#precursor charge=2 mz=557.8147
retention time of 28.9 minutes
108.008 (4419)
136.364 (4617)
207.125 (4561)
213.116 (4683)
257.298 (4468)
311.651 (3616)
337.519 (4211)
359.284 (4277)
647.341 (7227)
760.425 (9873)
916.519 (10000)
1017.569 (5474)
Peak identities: y6 at 647.341 | y7 at 760.425 | y9 at 916.519 | y10 at 1017.569
Assignment: PTGVLNTVTGR (90%)
PTMs: none
Calculated mass: 1113.6142 Da
Precursor error: +0.6 ppm
Intensity explained: 48%
Backbone bonds with an ion: 4 of 10
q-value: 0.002
Protein match: NADP-dependent glyceraldehyde-3-phosphate dehydrogenase (CPZ25_001000, A0A4P9C3U5)
Observed mass: 1113.615 Da
Termini: one end was not made by the enzyme

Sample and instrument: Source organism: Eubacterium maltosivorans. Cell pellets were sonicated, reduced (DTT), denatured (urea), alkylated (acrylamide), cleaned up by PAC on speedbeads, trypsin-digested overnight; peptides analysed by nanoLC-MS/MS on an Orbitrap Exploris 480. Experimental condition: material: cells; medium: basal medium with 2.5 g/L peptone and 2.5 g/L yeast extract; treatment: choline; dose: 20 mM; time: late exponential phase. Proteolysis: trypsin. The spectra come from Orbitrap Exploris 480, and fragmentation was by HCD.